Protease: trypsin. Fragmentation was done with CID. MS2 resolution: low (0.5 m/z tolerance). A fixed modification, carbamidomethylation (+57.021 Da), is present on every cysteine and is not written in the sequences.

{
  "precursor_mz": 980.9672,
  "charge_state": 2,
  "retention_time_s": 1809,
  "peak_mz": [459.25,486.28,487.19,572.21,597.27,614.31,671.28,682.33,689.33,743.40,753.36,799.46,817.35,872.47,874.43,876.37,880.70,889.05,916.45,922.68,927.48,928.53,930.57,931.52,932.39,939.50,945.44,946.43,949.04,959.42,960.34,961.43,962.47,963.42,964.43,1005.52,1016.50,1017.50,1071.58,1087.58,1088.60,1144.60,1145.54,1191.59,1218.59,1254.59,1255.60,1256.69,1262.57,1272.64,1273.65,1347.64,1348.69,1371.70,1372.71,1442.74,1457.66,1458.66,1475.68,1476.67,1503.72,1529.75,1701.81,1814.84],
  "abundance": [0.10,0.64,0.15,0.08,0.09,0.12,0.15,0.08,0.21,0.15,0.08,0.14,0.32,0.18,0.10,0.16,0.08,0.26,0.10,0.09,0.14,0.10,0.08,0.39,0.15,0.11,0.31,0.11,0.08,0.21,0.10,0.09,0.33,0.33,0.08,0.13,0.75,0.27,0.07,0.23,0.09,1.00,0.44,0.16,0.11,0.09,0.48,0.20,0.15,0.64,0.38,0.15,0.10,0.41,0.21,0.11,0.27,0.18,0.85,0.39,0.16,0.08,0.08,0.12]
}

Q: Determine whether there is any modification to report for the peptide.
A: Modifications to report: none.

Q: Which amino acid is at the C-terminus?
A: It is lysine (K).

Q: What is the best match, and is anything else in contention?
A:
- LASCSAVQGAGSEEQPEIK 99%

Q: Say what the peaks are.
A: y4+ = 486.28, y5+ = 614.31, y6+ = 743.40, y7+ = 872.47, y8+ = 959.42, y9+ = 1016.50, y10+ = 1087.58, y11+ = 1144.60, y12+ = 1272.64, y13+ = 1371.70, y14+ = 1442.74, y15+ = 1529.75, y17++ = 889.05, b7+ = 689.33, b8+ = 817.35, b9+ = 874.43, b10+ = 945.44, b13+ = 1218.59, b14+ = 1347.64, b15+ = 1475.68, b17+ = 1701.81, b18+ = 1814.84, y5-NH3+ = 597.27, y12-H2O+ = 1254.59, y12-NH3+ = 1255.60, b6-H2O+ = 572.21, b7-H2O+ = 671.28, b8-H2O+ = 799.46, b10-H2O+ = 927.48, b12-H2O+ = 1071.58, b15-H2O+ = 1457.66, y4+ isotope = 487.19, b10-H2O+ isotope = 928.53, b10+ isotope = 946.43, y8+ isotope = 960.34, y9+ isotope = 1017.50, y10+ isotope = 1088.60, y11+ isotope = 1145.54, y12-NH3+ isotope = 1256.69, y12+ isotope = 1273.65, b14+ isotope = 1348.69, y13+ isotope = 1372.71, b15+ isotope = 1476.67

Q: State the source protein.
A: Uncharacterized protein (CHLRE_17g699600v5, A8IQL7), residues 65 to 83.

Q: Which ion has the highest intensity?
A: It is y11+ at m/z 1144.60: the last 11 residues (GAGSEEQPEIK), charge 1+.

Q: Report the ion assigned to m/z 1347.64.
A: The signal at m/z 1347.64 corresponds to b14+, namely the first 14 residues (LASCSAVQGAGSEE), charge 1+.